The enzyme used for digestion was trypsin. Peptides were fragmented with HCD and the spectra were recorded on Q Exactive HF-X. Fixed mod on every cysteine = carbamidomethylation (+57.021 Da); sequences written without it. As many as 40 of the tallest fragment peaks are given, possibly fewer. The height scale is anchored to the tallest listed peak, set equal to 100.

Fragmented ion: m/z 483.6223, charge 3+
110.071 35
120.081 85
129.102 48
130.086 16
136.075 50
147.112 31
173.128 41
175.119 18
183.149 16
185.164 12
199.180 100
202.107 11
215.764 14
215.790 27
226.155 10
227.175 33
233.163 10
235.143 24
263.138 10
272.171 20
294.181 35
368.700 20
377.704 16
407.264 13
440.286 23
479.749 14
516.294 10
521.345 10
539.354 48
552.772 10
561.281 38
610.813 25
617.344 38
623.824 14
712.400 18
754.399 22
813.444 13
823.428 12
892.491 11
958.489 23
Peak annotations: 147.112 -> y1 +K | 294.181 -> y2 +F | 407.264 -> y3 +I | 712.400 -> y6 +SAF | 813.444 -> y7 +T | 226.155 -> b2 +KP | 440.286 -> b4 +IT | 539.354 -> b5 +V | 129.102 -> y1-H2O | 130.086 -> y1-NH3 | 892.491 -> y8-H2O | 521.345 -> b5-H2O | 120.081 -> imm F
Best match: KPITVPTSAFIFK
Posterior probability: 99%
Other contenders: none found
Chemical formula: C71H113N15O17; Calculated monoisotopic mass: 1447.8439 Da; Precursor mass error: +0.8 ppm; Intensity explained: 35%; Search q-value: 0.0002; Observed mass: 1447.845 Da; Residues whose order the peaks leave open: K1-P2, I3-T4, S8-F10